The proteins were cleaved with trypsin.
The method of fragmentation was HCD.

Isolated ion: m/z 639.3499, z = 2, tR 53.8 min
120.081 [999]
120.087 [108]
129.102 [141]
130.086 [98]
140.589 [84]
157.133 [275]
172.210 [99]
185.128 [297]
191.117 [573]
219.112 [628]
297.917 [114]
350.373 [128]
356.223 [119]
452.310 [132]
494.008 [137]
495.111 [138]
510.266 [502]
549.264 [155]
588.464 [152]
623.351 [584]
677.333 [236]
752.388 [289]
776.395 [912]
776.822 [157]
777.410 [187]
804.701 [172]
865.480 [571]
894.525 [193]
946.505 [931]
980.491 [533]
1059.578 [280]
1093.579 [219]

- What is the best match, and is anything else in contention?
  FALGLVQSEWK (near certain, 99%)

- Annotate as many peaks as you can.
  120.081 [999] immonium F
120.087 [108] unknown
129.102 [141] y1-H2O
130.086 [98] y1-NH3
140.589 [84] unknown
157.133 [275] int AL-CO
172.210 [99] unknown
185.128 [297] int AL
191.117 [573] a2
219.112 [628] b2
297.917 [114] unknown
350.373 [128] unknown
356.223 [119] unknown
452.310 [132] unknown
494.008 [137] unknown
495.111 [138] unknown
510.266 [502] unknown
549.264 [155] y4
588.464 [152] unknown
623.351 [584] unknown
677.333 [236] y5
752.388 [289] unknown
776.395 [912] y6
776.822 [157] unknown
777.410 [187] unknown
804.701 [172] unknown
865.480 [571] unknown
894.525 [193] unknown
946.505 [931] y8
980.491 [533] unknown
1059.578 [280] y9
1093.579 [219] unknown

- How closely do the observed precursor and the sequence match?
  Theory gives m/z 639.3481; the error is then +2.9 ppm.

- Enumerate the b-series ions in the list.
  b2.

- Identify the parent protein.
  Protocadherin Fat 3 (FAT3, Q8TDW7), residues 2973 to 2983.